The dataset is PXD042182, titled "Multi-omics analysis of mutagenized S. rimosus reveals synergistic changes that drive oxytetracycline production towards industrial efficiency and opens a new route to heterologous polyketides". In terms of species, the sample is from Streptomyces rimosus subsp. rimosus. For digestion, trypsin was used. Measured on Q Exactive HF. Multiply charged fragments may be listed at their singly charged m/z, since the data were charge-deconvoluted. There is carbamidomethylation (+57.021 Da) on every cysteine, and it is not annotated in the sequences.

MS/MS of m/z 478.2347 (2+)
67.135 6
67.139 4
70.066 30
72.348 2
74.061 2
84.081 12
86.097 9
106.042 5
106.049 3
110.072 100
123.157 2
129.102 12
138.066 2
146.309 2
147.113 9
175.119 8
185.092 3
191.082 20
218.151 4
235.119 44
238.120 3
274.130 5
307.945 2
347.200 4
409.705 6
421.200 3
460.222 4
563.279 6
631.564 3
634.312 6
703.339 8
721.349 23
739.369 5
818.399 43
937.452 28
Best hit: HPSASEATR [0.99]
Mass error: +3.1 ppm; Matched intensity: 66%; Backbone bonds with an ion: 6 of 8; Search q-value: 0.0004; Observed mass: 954.455 Da; Residues whose order the peaks leave open: S5-E6, A7-T8
Fragment ions:
67.135 6 ?
67.139 4 ?
70.066 30 immonium P
72.348 2 ?
74.061 2 immonium T
84.081 12 ?
86.097 9 ?
106.042 5 ?
106.049 3 ?
110.072 100 immonium H
123.157 2 ?
129.102 12 ?
138.066 2 ?
146.309 2 ?
147.113 9 ?
175.119 8 y1
185.092 3 PS internal
191.082 20 ?
218.151 4 ?
235.119 44 b2
238.120 3 ?
274.130 5 ?
307.945 2 ?
347.200 4 y3
409.705 6 y8 2+
421.200 3 ?
460.222 4 ?
563.279 6 y5
631.564 3 ?
634.312 6 y6
703.339 8 y7-H2O
721.349 23 y7
739.369 5 ?
818.399 43 y8
937.452 28 ?